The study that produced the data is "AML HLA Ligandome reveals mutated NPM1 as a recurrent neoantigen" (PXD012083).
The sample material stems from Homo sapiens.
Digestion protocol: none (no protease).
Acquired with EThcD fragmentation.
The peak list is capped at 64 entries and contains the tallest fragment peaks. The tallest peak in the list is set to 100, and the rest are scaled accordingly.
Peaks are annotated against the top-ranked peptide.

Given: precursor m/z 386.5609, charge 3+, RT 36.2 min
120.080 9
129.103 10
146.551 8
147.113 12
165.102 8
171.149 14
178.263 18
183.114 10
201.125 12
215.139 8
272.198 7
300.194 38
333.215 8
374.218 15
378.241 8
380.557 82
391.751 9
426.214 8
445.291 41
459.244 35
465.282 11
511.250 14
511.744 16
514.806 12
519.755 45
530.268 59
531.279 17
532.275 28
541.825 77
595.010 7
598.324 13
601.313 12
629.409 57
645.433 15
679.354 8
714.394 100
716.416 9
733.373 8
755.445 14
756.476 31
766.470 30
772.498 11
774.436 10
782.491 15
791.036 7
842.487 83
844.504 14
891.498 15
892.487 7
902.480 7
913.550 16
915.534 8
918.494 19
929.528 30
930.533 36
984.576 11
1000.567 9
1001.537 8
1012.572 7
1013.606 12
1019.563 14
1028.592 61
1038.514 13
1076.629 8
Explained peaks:
imm F: 120.080
y1-H2O: 129.103
y1: 147.113
a2: 201.125
y3: 333.215
parent-H2O(3+): 380.557
y7(2+): 391.751
z4: 445.291
y8(2+): 465.282
c4: 530.268
c5: 601.313
z6: 629.409
y6: 645.433
b6-H2O: 679.354
c6: 714.394
z7: 766.470
y7: 782.491
c7: 842.487
z8: 913.550
c8: 929.528
c9: 1028.592
Peptide: EVFHAIKSVK [0.99]
Molecular formula: C54H88N14O14
Error: +0.4 ppm
Intensity explained: 50%
Backbone bonds with an ion: 8 of 9
Neutral mass: 1156.661 Da